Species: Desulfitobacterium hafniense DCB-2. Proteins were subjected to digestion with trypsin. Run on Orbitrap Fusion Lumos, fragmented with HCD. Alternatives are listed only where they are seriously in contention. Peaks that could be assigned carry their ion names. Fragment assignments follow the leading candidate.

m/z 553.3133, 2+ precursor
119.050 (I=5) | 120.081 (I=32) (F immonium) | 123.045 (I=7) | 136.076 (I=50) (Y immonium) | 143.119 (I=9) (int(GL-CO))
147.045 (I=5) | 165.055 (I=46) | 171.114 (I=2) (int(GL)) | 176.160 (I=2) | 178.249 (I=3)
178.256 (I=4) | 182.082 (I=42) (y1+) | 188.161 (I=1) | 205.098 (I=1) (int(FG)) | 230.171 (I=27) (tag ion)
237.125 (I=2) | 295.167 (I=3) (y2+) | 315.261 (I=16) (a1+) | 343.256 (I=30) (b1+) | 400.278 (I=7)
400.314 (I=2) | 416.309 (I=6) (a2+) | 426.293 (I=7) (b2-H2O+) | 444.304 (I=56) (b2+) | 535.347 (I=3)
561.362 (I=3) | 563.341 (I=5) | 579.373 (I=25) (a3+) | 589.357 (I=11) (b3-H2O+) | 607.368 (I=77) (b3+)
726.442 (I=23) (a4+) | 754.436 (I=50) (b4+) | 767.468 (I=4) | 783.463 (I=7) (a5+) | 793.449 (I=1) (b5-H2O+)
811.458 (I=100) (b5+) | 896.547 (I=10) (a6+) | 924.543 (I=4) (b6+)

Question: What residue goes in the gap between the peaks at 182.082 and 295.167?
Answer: The interval measures 113.085 and matches leucine or isoleucine (L/I), residue mass 113.084.

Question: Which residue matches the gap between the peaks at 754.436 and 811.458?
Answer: A gap of 57.022 fits glycine (G), residue mass 57.021.

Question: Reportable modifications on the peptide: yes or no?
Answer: Yes. The peptide carries the following: a TMT 6/10/11-plex tag on the N-terminus.

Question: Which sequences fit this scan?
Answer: [TMT6plex]-LTYFGLY
Estimated confidence: confident

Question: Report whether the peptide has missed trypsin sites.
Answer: The peptide contains none.

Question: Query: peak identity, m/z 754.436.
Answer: m/z 754.436 is labelled b4+, which refers to the first 4 residues (LTYF), charge 1+.